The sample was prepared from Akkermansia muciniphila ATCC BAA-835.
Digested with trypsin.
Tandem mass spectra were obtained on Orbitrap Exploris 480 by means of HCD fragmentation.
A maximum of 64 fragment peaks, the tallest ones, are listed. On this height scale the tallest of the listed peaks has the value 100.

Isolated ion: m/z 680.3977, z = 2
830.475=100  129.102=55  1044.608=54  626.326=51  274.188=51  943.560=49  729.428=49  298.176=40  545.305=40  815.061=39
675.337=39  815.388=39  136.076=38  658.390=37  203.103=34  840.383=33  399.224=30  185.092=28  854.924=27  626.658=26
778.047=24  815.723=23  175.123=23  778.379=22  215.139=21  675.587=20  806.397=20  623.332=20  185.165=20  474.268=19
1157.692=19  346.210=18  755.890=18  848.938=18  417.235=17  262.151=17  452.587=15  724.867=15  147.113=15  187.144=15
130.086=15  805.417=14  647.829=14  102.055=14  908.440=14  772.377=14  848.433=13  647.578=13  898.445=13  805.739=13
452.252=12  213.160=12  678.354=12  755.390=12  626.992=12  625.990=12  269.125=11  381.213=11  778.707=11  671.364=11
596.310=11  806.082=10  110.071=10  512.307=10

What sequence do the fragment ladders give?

At charge 2+, a precursor m/z of 680.3977 gives a neutral mass of 1358.781 Da.

We read the y series from the C-terminus, starting from water plus a proton (19.018):
y1 147.113: +128.095 = K
y3 346.210: +199.097 = a gap consistent with A + Q
y4 474.268: +128.058 = Q
y5 545.305: +71.037 = A
y6 658.390: +113.085 = L/I
y7 729.428: +71.038 = A
y8 830.475: +101.047 = T
y9 943.560: +113.085 = L/I
y10 1044.608: +101.048 = T
y11 1157.692: +113.084 = L/I
From the last y ion to the whole peptide (MH+): 202.10 = a gap consistent with A + M, or C + V, or T + T

b series, reading in from the N-terminus, initial value a proton (1.007):
b2 203.103: +202.096 = a gap consistent with A + M, or C + V, or T + T
b4 417.235: +214.132 = a gap consistent with L/I + T

So far the sequence reads [202.096 Da]LTLTALAQ[199.097 Da]K, with masses in place of the unread parts. Any L could be I.

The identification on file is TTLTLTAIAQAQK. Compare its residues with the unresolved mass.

Gap 202.096 -> TT (202.095)
Gap 199.097 -> AQ (199.096)
Whole peptide: calculated 1358.777 Da, measured 1358.781.

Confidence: confident, 99%
Matched peaks:
147.11,y1 +K
346.21,y3 +AQ
474.27,y4 +Q
545.31,y5 +A
658.39,y6 +I
729.43,y7 +A
830.48,y8 +T
943.56,y9 +L
1044.61,y10 +T
1157.69,y11 +L
203.10,b2 +TT
417.24,b4 +LT
129.10,y1-H2O
130.09,y1-NH3
185.09,b2-H2O
298.18,b3-H2O
399.22,b4-H2O
512.31,b5-H2O